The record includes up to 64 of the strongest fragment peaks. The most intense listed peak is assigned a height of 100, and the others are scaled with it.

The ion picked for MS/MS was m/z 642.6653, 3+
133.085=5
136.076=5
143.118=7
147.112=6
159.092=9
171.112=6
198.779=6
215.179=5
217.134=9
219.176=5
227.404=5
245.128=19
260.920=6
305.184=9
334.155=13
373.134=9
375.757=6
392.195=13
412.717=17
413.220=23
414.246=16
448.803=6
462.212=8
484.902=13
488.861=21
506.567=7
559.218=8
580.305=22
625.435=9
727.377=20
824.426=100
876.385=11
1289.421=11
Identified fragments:
147.112 y1 +K
305.184 y3 +SA
580.305 y5 +FQ
727.377 y6 +F
824.426 y7 +P
412.717 y7 2+
171.112 b2 +GI
876.385 b7
143.118 a2
217.134 PF-CO internal
245.128 PF internal
334.155 FW internal
373.134 QED internal
392.195 PFF internal
462.212 FWQ internal
159.092 imm(W)
Match: GIFWQEDIIPFFQSAK (0.90)
Elemental formula: C94H132N20O24
Theoretical neutral mass: 1924.9723 Da
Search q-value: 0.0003
Source protein: UDP-arabinopyranose mutase 1 (RGP1, Q9SRT9)
Neutral mass: 1924.974 Da
Stretches of unproven order: G1-I2, F3-D7, F12-Q13, S14-A15

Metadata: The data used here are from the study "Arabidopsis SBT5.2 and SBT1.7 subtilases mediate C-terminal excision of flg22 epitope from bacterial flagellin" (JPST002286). Recorded for this sample: organism: Arabidopsis thaliana; strain: Columbia; material: native 2D gel piece of submerged culture medium; genotype: wild type; medium: B5 liquid medium with 1% sucrose; extract: in-gel Lys-C/trypsin digest. The protein sample was treated with trypsin for digestion. Data were collected with HCD fragmentation on Q Exactive.